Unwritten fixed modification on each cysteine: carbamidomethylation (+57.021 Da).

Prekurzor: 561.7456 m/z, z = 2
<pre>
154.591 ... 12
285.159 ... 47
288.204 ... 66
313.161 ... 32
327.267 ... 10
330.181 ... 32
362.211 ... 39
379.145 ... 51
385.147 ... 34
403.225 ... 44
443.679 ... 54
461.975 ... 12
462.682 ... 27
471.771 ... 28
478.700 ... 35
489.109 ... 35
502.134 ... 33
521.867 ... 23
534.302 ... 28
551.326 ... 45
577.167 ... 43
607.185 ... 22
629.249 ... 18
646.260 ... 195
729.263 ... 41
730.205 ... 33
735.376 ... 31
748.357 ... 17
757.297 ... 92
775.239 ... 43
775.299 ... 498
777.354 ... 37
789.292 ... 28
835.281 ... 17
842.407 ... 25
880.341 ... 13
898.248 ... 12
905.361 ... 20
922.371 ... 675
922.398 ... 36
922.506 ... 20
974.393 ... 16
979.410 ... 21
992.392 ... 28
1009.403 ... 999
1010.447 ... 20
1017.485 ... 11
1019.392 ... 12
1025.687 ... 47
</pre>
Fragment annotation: 288.204 [y2], 330.181 [b3-H2O], 379.145 [y5-H2O++], 403.225 [y3], 646.260 [y4], 757.297 [y5-H2O], 775.299 [y5], 835.281 [b6], 905.361 [y6-NH3], 922.371 [y6], 992.392 [y7-NH3], 1009.403 [y7]
Ranking:
1. ISFEY(ph)DLR	high
Modified residues: phosphorylation on Y5; Chemical formula: C48H72N11O18P; Bonds covered: 6 of 7; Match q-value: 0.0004; Protein match: Cell division control protein 45 homolog (CDC45, O75419); Taxon: Homo sapiens; Precursor neutral mass: 1121.477 Da

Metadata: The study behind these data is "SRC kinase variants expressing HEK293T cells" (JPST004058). Organism(s): Homo sapiens. Experimental condition: strain: HEK293T; material: cell lysate; extract: TiO2 phosphopeptide enrichment. Peptides were generated by digestion with trypsin.